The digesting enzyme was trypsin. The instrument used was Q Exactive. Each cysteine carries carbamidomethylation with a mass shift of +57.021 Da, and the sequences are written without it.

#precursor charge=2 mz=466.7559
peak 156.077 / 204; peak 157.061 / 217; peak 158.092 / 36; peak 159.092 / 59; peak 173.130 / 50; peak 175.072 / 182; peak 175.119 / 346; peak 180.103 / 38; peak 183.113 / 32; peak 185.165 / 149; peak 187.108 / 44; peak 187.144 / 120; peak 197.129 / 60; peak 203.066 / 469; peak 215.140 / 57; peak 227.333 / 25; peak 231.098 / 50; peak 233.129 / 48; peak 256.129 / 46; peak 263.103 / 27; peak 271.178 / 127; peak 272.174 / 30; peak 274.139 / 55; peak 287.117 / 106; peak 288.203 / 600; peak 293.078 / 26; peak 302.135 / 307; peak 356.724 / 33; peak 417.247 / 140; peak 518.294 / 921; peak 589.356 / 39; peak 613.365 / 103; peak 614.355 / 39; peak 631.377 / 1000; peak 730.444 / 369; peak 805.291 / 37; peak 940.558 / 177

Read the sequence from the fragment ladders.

A neutral mass of 931.497 Da follows from the precursor at m/z 466.7559 with charge 2+.

In the y series, reading runs from the C-terminus and begins at water plus a proton (19.018):
y1 175.119: +156.101 = R
y2 288.203: +113.084 = L/I
y3 417.247: +129.044 = E
y4 518.294: +101.047 = T
y5 631.377: +113.083 = L/I
y6 730.444: +99.067 = V
Taking the last y ion from MH+ leaves 202.06 = a gap that could be A + M, or D + S

Reading from the N-terminal end, the b series starts at a proton (1.007):
b2 203.066: +202.059 = a gap that could be A + M, or D + S
b3 302.135: +99.069 = V

So far the sequence reads [202.059 Da]VLTELR, with masses in place of the unread parts. L = Leu or Ile.

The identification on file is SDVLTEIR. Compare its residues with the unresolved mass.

The gap of 202.059 is SD, calculated 202.059.
Calculated mass 931.497 Da; observed 931.497 Da.

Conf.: 0.99
Ion assignments: y1 +R at 175.119, y2 +I at 288.203, y3 +E at 417.247, y4 +T at 518.294, y5 +L at 631.377, y6 +V at 730.444, b2 +SD at 203.066, b3 +V at 302.135, y1-NH3 at 158.092, y2-NH3 at 271.178, y5-H2O at 613.365, y5-NH3 at 614.355, y6-H2O(2+) at 356.724, a2 at 175.072, a3 at 274.139, int LT-CO at 187.144, int LT-H2O at 197.129, int LT at 215.140, int TE at 231.098